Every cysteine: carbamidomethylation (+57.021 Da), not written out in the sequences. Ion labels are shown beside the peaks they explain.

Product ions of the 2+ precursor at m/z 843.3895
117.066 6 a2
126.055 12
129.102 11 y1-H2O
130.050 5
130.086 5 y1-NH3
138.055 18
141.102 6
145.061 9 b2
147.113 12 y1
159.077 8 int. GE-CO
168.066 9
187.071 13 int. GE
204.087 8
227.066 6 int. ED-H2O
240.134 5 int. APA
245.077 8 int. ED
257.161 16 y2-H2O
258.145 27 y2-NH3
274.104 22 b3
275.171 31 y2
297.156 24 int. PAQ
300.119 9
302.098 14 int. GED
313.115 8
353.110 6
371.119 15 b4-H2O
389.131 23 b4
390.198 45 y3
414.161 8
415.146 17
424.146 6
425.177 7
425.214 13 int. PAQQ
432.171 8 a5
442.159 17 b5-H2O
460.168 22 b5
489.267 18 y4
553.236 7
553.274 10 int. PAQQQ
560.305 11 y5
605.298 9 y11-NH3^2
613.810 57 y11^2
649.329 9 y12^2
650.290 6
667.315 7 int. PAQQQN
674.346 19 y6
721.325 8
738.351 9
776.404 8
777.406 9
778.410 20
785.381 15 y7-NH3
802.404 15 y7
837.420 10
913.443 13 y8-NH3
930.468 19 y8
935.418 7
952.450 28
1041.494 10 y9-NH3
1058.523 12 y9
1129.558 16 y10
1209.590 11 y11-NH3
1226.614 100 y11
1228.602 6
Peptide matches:
1. SGEDAPAQQQNAVDQK (very strong, 99%)
Chemical formula: C67H108N22O29 | Calculated mass: 1684.7653 Da | Share of listed intensity explained: 75% | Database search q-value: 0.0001 | Source protein: Vesicle amine transport 1 (VAT1, A0A671W5S6) | Position in protein: 2-17 | Neutral mass: 1684.764 Da

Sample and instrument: The sample derives from Sparus aurata. Experimental condition: material: liver; trial: overcrowding; time: 54 days. The protein sample was treated with trypsin for digestion. Instrument of acquisition: Q Exactive.